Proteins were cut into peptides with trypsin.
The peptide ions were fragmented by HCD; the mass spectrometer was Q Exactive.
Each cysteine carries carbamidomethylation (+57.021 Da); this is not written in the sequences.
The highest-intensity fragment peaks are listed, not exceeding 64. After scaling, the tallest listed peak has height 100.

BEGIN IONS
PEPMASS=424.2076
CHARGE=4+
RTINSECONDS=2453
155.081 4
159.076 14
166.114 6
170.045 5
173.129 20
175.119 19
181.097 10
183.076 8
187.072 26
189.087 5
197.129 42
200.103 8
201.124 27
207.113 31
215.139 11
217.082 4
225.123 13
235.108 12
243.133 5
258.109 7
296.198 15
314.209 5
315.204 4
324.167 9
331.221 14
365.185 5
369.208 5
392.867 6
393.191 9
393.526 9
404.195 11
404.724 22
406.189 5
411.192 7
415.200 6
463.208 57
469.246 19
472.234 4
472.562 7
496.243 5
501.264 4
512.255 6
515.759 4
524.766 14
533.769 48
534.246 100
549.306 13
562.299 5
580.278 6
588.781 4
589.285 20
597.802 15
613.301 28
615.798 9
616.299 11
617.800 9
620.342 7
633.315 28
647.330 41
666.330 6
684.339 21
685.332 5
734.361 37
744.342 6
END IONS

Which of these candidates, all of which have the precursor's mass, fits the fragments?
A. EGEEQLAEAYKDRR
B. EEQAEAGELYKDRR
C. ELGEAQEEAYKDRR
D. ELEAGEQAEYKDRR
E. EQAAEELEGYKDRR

Answer: C
Counting the matched b and y ions gives 7 for A, 4 for B, 10 for C, 7 for D and 5 for E.

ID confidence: 99%
Peak annotations: 175.119 (y1 +R), 331.221 (y2 +R), 166.114 (y2²⁺), 369.208 (y5²⁺ +YKD), 404.724 (y6²⁺ +A), 469.246 (y7²⁺ +E), 533.769 (y8²⁺ +E), 597.802 (y9²⁺ +Q), 633.315 (y10²⁺ +A), 243.133 (b2 +EL), 524.766 (y8-H2O²⁺), 589.285 (y9-NH3²⁺), 225.123 (b2-H2O), 411.192 (b4-H2O), 215.139 (a2), 258.109 (internal GEA)
Apparently also in the isolation window: LSIAGACR (2+), giving 201.124 (b2), 314.209 (b3), 406.189 (y3), 463.208 (y4), 534.246 (y5), 647.330 (y6), 734.361 (y7)